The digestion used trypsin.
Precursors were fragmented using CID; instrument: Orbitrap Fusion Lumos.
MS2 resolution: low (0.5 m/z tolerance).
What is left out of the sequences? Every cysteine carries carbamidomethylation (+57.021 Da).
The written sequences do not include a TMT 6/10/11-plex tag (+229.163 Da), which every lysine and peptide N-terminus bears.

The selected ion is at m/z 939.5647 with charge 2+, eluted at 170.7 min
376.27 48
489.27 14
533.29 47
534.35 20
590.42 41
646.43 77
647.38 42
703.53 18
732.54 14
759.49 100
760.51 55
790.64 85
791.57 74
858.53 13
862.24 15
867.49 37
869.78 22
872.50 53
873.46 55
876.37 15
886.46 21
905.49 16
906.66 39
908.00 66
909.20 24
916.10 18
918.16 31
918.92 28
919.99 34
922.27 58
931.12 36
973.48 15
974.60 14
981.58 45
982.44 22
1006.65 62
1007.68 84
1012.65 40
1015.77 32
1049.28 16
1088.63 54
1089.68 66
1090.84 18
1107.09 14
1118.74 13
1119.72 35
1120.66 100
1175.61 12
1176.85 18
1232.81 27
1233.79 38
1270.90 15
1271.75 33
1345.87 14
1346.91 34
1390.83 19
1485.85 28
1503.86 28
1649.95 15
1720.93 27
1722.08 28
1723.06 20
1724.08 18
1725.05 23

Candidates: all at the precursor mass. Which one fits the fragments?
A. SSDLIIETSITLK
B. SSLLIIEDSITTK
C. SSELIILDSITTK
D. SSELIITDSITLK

Option D. Compare the matched b and y ions: 8 for A, 1 for B, 9 for C and 17 for D.

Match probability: 99%
Fragment ions:
489.27,y2
590.42,y3
703.53,y4
790.64,y5
905.49,y6
1006.65,y7
1119.72,y8
1232.81,y9
1345.87,y10
533.29,b3
646.43,b4
759.49,b5
872.50,b6
973.48,b7
1088.63,b8
1175.61,b9
376.27,y1 or a2
534.35,b3 iso1
647.38,b4 iso1
760.51,b5 iso1